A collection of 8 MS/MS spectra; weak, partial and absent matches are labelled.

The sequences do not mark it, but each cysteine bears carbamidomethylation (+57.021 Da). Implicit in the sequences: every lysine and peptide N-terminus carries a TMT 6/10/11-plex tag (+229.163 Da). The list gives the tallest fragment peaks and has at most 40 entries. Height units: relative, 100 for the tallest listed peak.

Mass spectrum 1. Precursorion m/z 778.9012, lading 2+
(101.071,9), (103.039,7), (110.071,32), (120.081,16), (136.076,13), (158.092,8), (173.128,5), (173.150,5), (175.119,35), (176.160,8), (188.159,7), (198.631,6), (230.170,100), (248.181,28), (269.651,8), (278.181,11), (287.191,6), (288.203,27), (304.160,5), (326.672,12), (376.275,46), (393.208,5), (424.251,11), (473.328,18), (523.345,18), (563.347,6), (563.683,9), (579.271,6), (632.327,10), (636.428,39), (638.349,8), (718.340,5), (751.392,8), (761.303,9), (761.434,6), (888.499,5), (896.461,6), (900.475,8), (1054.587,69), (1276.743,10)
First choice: none found

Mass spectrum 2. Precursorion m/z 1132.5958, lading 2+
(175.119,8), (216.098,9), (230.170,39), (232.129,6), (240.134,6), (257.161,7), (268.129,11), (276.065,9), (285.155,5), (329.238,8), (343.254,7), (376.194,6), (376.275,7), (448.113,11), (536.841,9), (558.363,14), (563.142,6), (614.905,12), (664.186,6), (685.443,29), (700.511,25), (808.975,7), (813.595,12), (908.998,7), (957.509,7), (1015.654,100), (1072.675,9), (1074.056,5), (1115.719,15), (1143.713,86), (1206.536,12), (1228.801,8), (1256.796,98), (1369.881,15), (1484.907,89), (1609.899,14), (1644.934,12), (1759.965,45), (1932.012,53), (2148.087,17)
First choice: LKISDGALLDCDGDTNV, probability 0.99
Order not shown by the fragments: S4-D5
Peak annotations:
- y2, 232.129
- b1, 343.254
- b2, 700.511
- b3, 813.595
- b5, 1015.654
- b6, 1072.675
- b7, 1143.713
- b8, 1256.796
- b9, 1369.881
- b9²⁺, 685.443
- b10, 1484.907
- b11, 1644.934
- b12, 1759.965
- b13²⁺, 908.998
- b14, 1932.012
- b16²⁺, 1074.056
- b14-H2O²⁺, 957.509
- a7, 1115.719
- a8, 1228.801
- int(TN), 216.098
- int(DC), 276.065
- int(DCDG), 448.113
- tag ion, 230.170

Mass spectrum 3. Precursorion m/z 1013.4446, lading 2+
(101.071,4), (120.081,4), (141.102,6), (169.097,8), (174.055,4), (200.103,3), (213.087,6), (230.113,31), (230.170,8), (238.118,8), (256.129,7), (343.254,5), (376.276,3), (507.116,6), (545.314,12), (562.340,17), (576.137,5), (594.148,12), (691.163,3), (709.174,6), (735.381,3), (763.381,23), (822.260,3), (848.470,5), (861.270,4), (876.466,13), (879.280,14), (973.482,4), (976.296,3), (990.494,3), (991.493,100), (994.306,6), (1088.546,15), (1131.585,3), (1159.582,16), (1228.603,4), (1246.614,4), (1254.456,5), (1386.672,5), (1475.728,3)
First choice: unknown

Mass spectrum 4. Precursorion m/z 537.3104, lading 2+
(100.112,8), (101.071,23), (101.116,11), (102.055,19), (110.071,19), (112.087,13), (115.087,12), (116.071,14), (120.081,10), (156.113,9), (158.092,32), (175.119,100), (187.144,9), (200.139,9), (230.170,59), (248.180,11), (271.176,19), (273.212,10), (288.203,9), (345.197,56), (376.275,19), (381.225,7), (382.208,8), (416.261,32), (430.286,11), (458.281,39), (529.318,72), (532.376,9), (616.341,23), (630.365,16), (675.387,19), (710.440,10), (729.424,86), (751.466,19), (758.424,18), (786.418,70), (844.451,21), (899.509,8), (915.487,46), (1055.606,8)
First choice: DIAEQLR, probability 0.85; alternatively none of these, probability 0.15
Order not shown by the fragments: none
Peak annotations:
- y1, 175.119
- y2, 288.203
- y3, 416.261
- y5, 616.341
- y6, 729.424
- b1, 345.197
- b2, 458.281
- b3, 529.318
- b5, 786.418
- b6, 899.509
- y1-NH3, 158.092
- y2-NH3, 271.176
- a2, 430.286
- a5, 758.424
- imm(Q), 101.071
- imm(E), 102.055
- imm(R-NH3), 112.087
- tag ion, 230.170

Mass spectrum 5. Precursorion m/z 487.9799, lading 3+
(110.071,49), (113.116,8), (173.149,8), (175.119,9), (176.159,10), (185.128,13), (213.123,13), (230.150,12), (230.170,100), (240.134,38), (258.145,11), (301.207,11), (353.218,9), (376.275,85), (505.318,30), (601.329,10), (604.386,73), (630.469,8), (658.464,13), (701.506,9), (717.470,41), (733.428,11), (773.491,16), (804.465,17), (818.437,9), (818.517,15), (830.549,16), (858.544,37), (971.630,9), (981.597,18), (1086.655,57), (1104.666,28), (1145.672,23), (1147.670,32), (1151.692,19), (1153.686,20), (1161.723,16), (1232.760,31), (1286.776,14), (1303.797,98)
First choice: AKAELDK, probability 0.95
Order not shown by the fragments: none
Peak annotations:
- y1, 376.275
- y3, 604.386
- y4, 733.428
- y5, 804.465
- y6, 1161.723
- b1, 301.207
- b2, 658.464
- b4, 858.544
- b5, 971.630
- b6, 1086.655
- a2, 630.469
- a3, 701.506
- a4, 830.549
- tag ion, 230.170

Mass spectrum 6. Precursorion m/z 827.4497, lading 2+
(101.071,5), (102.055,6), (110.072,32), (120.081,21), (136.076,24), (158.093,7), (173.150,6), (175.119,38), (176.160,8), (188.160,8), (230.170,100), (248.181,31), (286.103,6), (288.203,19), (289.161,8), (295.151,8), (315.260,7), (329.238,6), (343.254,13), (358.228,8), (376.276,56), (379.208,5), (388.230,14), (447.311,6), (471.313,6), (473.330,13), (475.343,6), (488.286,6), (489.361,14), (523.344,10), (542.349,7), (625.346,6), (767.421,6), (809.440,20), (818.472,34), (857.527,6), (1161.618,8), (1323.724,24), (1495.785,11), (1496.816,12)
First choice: not identified

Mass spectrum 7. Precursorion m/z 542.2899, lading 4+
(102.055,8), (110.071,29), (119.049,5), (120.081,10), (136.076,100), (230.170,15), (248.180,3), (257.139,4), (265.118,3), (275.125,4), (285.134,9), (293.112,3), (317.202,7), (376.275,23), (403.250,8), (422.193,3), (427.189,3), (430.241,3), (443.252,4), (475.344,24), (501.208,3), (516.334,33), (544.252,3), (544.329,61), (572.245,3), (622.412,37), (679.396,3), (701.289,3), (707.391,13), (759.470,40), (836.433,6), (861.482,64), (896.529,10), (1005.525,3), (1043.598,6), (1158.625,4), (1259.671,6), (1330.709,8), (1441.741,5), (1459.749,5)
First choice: SNIYEATDFHHFVK, probability 0.99
Order not shown by the fragments: N2-I3
Peak annotations:
- y1, 376.275
- y2, 475.344
- y3, 622.412
- y4, 759.470
- y5, 896.529
- y6, 1043.598
- y7, 1158.625
- y8, 1259.671
- y9, 1330.709
- y10, 1459.749
- b1, 317.202
- b3, 544.329
- b4, 707.391
- b5, 836.433
- y10-H2O, 1441.741
- a2, 403.250
- a3, 516.334
- a4, 679.396
- int(FH-CO), 257.139
- int(YE-CO), 265.118
- int(HH), 275.125
- int(FH), 285.134
- int(YE), 293.112
- int(FHH), 422.193
- int(TDFH), 501.208
- imm(E), 102.055
- imm(H), 110.071
- imm(F), 120.081
- imm(Y), 136.076
- tag ion, 230.170

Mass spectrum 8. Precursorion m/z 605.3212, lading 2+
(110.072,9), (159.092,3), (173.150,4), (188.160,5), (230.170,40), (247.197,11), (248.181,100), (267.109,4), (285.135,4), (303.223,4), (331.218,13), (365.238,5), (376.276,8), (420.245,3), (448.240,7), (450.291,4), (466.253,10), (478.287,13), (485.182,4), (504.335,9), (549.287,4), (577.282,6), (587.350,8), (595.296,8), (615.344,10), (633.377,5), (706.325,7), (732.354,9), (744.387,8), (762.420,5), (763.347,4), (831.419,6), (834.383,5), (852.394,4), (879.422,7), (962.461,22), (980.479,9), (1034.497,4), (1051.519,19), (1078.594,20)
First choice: no peptide assigned

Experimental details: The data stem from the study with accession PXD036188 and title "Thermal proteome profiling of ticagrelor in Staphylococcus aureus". The sample was prepared from Staphylococcus aureus. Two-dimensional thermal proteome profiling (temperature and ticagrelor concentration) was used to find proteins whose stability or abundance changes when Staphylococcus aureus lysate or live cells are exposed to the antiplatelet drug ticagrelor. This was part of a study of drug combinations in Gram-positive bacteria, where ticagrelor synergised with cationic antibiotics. Cells or lysate treated with ticagrelor doses, heated across a temperature range; soluble protein collected, processed by modified SP3, trypsin-digested, TMT-labelled, analysed by shotgun LC-MS/MS on a Q Exactive Orbitrap. Digestion: trypsin. The measurements were made on Q Exactive.